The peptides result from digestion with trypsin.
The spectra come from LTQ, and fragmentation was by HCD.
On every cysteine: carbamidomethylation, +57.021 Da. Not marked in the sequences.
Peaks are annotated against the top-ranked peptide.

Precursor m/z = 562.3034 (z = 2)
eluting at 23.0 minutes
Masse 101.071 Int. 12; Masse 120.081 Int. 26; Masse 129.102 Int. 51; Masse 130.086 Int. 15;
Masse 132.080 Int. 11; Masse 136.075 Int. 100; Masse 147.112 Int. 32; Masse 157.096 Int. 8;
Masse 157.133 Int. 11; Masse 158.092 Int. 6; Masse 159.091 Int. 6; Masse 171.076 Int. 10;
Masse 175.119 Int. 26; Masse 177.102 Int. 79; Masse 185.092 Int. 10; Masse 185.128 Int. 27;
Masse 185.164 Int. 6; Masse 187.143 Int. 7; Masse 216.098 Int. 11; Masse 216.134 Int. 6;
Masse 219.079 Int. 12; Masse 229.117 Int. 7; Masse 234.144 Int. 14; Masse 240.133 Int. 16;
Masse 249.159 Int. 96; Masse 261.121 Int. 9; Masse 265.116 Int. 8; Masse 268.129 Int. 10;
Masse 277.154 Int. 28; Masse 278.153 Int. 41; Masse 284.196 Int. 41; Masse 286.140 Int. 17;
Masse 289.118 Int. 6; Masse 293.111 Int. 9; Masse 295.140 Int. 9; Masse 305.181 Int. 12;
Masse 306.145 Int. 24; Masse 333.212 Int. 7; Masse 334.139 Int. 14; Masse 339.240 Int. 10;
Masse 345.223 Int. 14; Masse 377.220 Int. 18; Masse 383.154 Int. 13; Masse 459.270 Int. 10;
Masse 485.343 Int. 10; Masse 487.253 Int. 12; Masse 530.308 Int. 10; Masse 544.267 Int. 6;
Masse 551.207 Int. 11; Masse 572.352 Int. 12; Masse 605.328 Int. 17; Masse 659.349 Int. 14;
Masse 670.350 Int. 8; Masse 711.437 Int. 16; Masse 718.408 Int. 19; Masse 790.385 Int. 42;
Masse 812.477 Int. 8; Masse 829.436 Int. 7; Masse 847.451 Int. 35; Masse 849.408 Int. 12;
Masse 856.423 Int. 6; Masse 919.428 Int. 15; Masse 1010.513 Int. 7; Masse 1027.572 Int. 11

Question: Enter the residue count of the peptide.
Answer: Its length is 10 residues.

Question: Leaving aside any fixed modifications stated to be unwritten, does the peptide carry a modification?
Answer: No, none to report.

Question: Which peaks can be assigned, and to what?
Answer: 147.112 y1, 305.181 y3, 605.328 y6, 718.408 y7, 847.451 y8, 1010.513 y9, 277.154 b2, 129.102 y1-H2O, 130.086 y1-NH3, 829.436 y8-H2O, 249.159 a2, 136.075 imm. Y

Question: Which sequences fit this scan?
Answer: LYELSNVSAK (confidence 95%)

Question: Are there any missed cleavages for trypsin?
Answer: The peptide contains none.

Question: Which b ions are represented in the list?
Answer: b2.

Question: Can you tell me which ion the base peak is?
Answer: m/z 136.075 is labelled imm. Y, which refers to the immonium ion of tyrosine.

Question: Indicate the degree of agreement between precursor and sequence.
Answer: The mass error is +0.1 ppm, as the calculated m/z is 562.3033.